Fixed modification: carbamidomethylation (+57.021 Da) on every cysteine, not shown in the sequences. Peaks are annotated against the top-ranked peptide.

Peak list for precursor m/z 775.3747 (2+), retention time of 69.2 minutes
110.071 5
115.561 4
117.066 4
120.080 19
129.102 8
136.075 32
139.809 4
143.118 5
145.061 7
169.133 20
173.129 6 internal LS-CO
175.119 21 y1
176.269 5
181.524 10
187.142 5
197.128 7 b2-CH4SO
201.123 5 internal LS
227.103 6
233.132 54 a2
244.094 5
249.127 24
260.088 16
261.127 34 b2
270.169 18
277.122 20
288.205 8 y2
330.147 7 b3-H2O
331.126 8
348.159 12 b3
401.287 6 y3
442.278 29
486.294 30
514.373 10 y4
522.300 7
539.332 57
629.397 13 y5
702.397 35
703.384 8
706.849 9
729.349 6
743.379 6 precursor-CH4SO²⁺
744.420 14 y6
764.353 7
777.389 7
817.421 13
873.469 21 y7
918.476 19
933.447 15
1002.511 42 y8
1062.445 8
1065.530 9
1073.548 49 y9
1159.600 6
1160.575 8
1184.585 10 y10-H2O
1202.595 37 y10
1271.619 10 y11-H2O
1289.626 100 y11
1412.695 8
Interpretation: M[Oxidation]LSEAEEDDILLR [99%]
Molecular formula: C64H108N16O26S; Explained intensity: 48%; Backbone bonds with an ion: 11 of 12; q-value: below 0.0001; From protein: SWI2/SNF2 ISWI-like (AT hook) (TGME49_273870, S8F5C2); Protein positions: 152-164; Protein's organism: Toxoplasma gondii; Observed mass: 1548.735 Da; Order taken from the database: M1-L2

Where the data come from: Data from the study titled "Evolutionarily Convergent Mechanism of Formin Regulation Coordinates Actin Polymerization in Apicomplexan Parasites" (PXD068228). The specimen is from Toxoplasma gondii ME49. Sample conditions: strain: ME49; extract: in-gel tryptic digest. Cleaved with trypsin. What were the spectra measured on? Orbitrap Eclipse.